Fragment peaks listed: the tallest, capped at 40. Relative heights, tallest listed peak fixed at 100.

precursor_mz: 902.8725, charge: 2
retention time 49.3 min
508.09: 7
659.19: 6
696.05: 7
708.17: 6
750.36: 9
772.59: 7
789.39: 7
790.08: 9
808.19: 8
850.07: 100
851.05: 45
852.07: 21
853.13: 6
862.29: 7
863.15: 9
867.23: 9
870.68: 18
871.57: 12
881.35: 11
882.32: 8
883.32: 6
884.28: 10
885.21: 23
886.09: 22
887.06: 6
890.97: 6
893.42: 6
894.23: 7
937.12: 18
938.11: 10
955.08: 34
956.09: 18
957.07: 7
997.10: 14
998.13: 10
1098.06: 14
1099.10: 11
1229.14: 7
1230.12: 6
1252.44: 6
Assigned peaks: y(4) 508.09, y(6) +GM 696.05, y(8) +PG 850.07, y(9) +M[+15.9949] 997.10, y(10) +T 1098.06, y(11) +M 1229.14, y(13)++ +DA 708.17, y(14)++ +E 772.59, b(7) 808.19, b(8) +M[+15.9949] 955.08, b(7)-H2O 790.08, b(8)-H2O 937.12, y(8) isotope 851.05, b(8)-H2O isotope 938.11, b(8) isotope 956.09, y(9) isotope 998.13, y(10) isotope 1099.10, y(11) isotope 1230.12
Sequence: LFEDAMTM[+15.9949]PGGMGEM[+15.9949]R (favoured); or LFEDAMTM[+15.9949]PGGM[+15.9949]GEMR (outside chance)
The doubt is over which residue is modified.

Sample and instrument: enzyme=trypsin. Tandem mass spectra were obtained by CID. Fragment m/z values are accurate only to about 0.5.